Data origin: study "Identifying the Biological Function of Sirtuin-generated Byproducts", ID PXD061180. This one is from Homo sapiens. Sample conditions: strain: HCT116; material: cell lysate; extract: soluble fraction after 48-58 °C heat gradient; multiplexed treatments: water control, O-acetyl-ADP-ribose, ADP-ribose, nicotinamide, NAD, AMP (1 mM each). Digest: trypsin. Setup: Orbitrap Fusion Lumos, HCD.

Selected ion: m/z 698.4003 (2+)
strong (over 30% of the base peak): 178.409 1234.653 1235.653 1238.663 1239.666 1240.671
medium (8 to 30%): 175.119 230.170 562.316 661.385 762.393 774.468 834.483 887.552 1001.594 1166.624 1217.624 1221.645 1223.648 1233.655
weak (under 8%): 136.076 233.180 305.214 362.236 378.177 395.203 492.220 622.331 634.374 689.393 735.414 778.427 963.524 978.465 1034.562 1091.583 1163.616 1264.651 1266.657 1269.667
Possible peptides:
* [+304.2071]-GAEVILNYGR, probability 99%
Elemental formula: C56[13C]7H103N15[15N]2O18
Theoretical neutral mass: 1394.7843 Da
Mass error: +1.3 ppm
Explained intensity: 21%
Bond coverage: 8 of 9
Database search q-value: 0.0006
From protein: Protein YAE1 homolog (YAE1, Q9NRH1)
Residues: 69-78
Organism: Homo sapiens
Measured neutral mass: 1394.786 Da
Identified fragments: 661.385 is b4, 774.468 is b5, 175.119 is y1, 562.316 is b3, 834.483 is y7, 887.552 is b6, 1001.594 is b7, 622.331 is y5, 305.214 is tag ion, 378.177 is y3-NH3, 689.393 is p-H2O 2+, 492.220 is y4-NH3, 735.414 is y6, 963.524 is y8, 136.076 is Y immonium, 1034.562 is y9, 362.236 is b1, 395.203 is y3